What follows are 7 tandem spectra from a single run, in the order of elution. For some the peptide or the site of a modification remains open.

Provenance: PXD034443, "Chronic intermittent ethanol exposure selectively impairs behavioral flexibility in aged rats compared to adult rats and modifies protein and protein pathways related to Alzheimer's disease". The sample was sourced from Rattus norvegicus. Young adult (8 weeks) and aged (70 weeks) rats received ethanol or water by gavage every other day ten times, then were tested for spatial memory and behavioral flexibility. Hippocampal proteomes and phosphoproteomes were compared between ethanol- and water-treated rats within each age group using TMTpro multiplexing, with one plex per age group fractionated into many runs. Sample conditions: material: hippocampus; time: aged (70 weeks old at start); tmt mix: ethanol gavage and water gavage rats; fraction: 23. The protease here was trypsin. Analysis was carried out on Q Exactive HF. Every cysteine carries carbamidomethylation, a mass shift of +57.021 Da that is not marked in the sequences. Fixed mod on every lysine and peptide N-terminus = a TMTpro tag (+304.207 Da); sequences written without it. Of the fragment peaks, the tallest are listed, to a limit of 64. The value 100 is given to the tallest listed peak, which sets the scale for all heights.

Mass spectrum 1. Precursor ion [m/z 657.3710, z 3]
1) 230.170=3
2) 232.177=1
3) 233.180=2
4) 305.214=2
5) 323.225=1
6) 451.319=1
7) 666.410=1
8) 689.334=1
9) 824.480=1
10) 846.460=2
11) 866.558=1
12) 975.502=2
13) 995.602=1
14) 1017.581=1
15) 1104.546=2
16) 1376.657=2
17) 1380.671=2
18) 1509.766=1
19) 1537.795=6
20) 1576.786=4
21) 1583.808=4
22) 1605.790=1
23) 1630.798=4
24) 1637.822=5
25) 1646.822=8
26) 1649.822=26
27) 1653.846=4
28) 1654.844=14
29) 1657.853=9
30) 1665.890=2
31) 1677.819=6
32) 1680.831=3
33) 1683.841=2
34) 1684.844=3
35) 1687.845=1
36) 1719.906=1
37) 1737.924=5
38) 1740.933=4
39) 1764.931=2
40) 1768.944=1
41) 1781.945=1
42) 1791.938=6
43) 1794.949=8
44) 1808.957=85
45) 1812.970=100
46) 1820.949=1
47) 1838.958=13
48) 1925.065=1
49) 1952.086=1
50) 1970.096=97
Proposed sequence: KEEESAGGTK plus a sodium ion in place of a proton (+21.982 Da), site not determined (40%)
Peaks accounted for: 451.32: y1, 666.41: y4, 824.48: y6, 975.50: y7, 1104.55: y8, 866.56: b2, 995.60: b3, 1970.10: precursor, 305.21: whole tag

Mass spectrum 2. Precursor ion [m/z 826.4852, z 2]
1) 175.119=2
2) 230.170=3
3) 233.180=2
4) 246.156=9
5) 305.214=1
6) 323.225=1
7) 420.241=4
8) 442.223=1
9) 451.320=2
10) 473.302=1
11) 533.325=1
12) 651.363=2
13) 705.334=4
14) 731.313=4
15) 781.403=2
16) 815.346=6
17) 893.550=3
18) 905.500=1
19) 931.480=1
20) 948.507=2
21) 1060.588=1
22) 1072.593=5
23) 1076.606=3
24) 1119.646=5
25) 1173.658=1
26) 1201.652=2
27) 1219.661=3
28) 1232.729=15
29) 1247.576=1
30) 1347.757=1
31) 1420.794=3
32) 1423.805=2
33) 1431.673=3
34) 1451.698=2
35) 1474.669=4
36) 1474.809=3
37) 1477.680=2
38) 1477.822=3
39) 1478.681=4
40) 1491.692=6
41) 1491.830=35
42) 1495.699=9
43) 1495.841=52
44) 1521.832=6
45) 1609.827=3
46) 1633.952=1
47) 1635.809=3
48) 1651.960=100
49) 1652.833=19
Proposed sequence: DLPEHAVLK with a sodium ion in place of a proton (+21.982 Da); the site is not settled (35%)
Peaks accounted for: 451.32: y1, 1119.65: y7, 1232.73: y8, 420.24: b1, 533.33: b2, 781.40: b4, 1201.65: b8, 1173.66: a8, 1651.96: precursor, 305.21: whole tag

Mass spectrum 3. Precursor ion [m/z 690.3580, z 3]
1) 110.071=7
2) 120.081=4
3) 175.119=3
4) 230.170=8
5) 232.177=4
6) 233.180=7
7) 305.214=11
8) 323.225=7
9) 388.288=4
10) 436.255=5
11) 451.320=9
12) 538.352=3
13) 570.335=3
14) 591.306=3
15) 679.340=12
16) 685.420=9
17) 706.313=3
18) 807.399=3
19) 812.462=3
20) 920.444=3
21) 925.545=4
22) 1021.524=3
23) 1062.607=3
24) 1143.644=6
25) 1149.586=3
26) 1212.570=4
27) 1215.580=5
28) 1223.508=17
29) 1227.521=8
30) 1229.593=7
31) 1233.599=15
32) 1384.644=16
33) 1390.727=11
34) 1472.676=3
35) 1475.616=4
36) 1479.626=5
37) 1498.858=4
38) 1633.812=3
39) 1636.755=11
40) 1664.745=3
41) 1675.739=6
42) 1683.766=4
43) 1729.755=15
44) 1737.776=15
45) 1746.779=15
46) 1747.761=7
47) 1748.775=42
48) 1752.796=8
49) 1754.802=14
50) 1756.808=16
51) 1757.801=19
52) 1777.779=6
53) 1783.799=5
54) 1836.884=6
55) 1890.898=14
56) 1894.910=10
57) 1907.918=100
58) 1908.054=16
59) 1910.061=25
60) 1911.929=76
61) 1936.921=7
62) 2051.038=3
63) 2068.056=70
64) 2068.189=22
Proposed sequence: MQDQLQAQDFSK plus a sodium ion in place of a proton (+21.982 Da), site not determined (40%)
Peaks accounted for: 451.32: y1, 538.35: y2, 685.42: y3, 1021.52: y6, 1149.59: y7, 1390.73: y9, 1633.81: y11, 436.26: b1, 679.34: b3, 807.40: b4, 1384.64: b9, 120.08: immonium F, 305.21: whole tag

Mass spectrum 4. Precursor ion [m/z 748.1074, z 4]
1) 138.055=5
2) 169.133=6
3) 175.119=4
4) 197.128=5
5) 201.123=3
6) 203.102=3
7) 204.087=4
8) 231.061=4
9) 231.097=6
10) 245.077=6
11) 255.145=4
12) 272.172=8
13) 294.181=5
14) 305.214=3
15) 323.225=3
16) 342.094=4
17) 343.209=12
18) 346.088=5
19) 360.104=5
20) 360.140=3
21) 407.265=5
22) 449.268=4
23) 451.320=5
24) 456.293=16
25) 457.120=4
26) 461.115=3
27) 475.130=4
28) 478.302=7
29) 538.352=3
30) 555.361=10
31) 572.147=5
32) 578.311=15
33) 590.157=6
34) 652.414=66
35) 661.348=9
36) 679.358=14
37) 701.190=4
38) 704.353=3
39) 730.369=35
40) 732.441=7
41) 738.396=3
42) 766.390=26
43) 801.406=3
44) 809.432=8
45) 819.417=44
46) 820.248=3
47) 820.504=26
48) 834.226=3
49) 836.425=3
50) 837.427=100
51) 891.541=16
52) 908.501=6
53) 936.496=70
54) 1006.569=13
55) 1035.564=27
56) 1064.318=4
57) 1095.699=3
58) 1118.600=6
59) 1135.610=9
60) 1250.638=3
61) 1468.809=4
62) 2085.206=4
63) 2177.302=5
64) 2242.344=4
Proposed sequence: GSETSAVVTEEDDDDEDAAPPVIAPR (99%)
Peaks accounted for: 175.12: y1, 272.17: y2, 343.21: y3, 456.29: y4, 555.36: y5, 652.41: y6, 820.50: y8, 891.54: y9, 1006.57: y10, 1135.61: y11, 1250.64: y12, 449.27: b2, 578.31: b3, 679.36: b4, 766.39: b5, 837.43: b6, 936.50: b7, 1035.56: b8, 255.15: y2-NH3, 732.44: y7-NH3, 661.35: b4-H2O, 819.42: b6-H2O, 1118.60: b9-H2O, 738.40: a5, 809.43: a6, 908.50: a7, 169.13: int PV-CO, 197.13: int PV, 201.12: int VT, 203.10: int ET-CO, 231.06: int DD, 231.10: int ET, 245.08: int ED, 294.18: int PPV, 342.09: int EDD-H2O, 346.09: int DDD, 360.10: int EDD, 360.14: int TEE, 407.27: int PPVI, 461.12: int DDDD, 475.13: int EDDD, 478.30: int PPVIA, 305.21: whole tag

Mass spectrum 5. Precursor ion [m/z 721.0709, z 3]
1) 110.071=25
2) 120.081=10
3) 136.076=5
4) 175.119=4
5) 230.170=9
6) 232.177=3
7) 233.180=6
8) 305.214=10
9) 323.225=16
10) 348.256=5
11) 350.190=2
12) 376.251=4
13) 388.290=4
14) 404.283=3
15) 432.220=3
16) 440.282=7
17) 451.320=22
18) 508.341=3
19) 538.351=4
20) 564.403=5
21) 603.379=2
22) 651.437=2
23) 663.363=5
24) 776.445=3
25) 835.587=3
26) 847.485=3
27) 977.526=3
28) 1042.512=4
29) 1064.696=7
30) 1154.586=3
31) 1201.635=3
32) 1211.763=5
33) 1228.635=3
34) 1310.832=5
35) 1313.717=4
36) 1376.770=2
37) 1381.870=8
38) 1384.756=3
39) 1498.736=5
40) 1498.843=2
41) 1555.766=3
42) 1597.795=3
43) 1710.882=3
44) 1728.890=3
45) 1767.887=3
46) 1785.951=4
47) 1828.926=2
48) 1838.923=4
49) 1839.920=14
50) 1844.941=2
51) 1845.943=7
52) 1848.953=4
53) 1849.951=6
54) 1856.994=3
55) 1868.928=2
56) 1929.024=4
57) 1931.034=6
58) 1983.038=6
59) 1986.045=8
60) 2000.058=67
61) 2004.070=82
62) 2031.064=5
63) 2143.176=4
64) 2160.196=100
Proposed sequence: ASAELALGENSEVLK with a sodium ion in place of a proton (+21.982 Da); the site is not settled (40%)
Peaks accounted for: 451.32: y1, 564.40: y2, 1201.64: y8, 1498.84: y11, 1785.95: y14, 376.25: b1, 663.36: b4, 776.45: b5, 847.49: b6, 1498.74: b12, 1597.80: b13, 1710.88: b14, 348.26: a1, 305.21: whole tag

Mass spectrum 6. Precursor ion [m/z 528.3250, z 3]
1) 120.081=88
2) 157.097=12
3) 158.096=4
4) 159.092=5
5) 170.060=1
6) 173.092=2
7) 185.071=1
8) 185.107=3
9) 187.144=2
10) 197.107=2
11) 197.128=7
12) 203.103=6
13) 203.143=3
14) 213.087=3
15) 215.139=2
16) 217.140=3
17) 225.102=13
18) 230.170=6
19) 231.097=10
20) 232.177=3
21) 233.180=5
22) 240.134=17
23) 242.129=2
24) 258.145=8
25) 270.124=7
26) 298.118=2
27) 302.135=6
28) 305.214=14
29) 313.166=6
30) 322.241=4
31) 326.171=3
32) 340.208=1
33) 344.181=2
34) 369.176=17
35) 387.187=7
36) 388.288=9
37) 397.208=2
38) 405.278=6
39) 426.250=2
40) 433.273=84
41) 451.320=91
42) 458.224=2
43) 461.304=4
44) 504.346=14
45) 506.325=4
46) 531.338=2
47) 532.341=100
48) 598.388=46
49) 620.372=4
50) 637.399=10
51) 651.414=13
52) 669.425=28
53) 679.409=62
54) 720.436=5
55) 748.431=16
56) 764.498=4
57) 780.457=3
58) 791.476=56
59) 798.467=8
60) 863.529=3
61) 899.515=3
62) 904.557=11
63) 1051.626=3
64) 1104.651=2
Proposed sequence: QVFLAT(-h2o)WK (90%)
Peaks accounted for: 451.32: y1, 637.40: y2, 720.44: y3, 791.48: y4, 904.56: y5, 1051.63: y6, 433.27: b1, 532.34: b2, 679.41: b3, 863.53: b5, 620.37: y2-NH3, 405.28: a1, 504.35: a2, 651.41: a3, 242.13: int T(-h2o)W-CO, 270.12: int T(-h2o)W, 120.08: immonium F, 159.09: immonium W, 305.21: whole tag

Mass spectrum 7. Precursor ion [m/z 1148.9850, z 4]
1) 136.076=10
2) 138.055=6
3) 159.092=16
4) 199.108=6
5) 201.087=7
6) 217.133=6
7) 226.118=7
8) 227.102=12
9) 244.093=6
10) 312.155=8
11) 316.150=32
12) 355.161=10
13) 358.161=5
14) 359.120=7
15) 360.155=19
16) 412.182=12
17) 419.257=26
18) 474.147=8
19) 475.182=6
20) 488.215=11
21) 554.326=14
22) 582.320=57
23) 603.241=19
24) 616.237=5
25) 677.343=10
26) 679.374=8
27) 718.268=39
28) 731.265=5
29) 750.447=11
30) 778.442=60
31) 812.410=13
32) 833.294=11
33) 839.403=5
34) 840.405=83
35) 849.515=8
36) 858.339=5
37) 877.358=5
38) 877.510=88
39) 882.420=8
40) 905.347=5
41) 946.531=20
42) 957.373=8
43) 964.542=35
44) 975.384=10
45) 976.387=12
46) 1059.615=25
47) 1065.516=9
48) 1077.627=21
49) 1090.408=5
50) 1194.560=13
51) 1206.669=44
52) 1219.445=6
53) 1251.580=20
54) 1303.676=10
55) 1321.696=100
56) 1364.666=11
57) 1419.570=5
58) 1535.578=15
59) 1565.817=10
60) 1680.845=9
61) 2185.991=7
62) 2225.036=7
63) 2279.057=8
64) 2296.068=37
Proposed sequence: GEEGYPQEGILEDMPVDPSSEAYEMPSEEGYQDYEPEA with a sodium ion in place of a proton (+21.982 Da); the site is not settled (40%)
Peaks accounted for: 316.15: y3, 1535.58: y13, 677.34: b4, 840.41: b5, 1065.52: b7, 1194.56: b8, 1251.58: b9, 1364.67: b10, 201.09: y2-H2O, 812.41: a5, 136.08: immonium Y